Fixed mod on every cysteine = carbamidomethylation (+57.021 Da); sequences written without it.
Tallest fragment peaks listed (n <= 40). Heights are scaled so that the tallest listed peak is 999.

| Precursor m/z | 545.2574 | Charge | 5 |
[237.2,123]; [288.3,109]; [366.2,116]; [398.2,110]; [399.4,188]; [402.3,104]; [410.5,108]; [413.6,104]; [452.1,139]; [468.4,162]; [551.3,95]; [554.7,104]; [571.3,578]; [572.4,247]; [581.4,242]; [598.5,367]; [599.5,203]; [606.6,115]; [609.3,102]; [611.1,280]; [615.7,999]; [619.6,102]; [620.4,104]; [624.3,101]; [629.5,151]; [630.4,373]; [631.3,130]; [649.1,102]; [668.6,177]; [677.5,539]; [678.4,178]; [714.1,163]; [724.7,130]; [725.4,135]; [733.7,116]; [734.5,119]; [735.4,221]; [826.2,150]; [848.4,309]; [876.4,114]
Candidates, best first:
* TYHIDAHSM(ox)PSLGTSEHRDPGELR: 0.99
Mods: oxidation on M9
Calculated monoisotopic mass: 2721.2565 Da
Mass error: -2.2 ppm
Intensity explained: 42%
Bonds covered: 9 of 23
Precursor neutral mass: 2721.251 Da
Assignments: 237.2 (a2); 288.3 (y2); 402.3 (b3); 452.1 (y12 3+); 551.3 (y15 3+); 571.3 (y5); 572.4 (y5 M+1); 598.5 (y10 2+); 630.4 (b5); 631.3 (b5 M+1); 649.1 (y11 2+); 677.5 (y12 2+); 714.1 (b13 2+); 733.7 (y13 2+); 826.2 (y15 2+)

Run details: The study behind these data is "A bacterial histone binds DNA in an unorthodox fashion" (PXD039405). Sample details: organism: Bdellovibrio bacteriovorus; material: cells; extract: sucrose gradient top fraction (soluble cytosolic proteins); method: LTQ Orbitrap Velos, CID, 120 min stepped gradient. Digestion: trypsin. The fragmentation method was CID. Fragment tolerance: 0.5 m/z.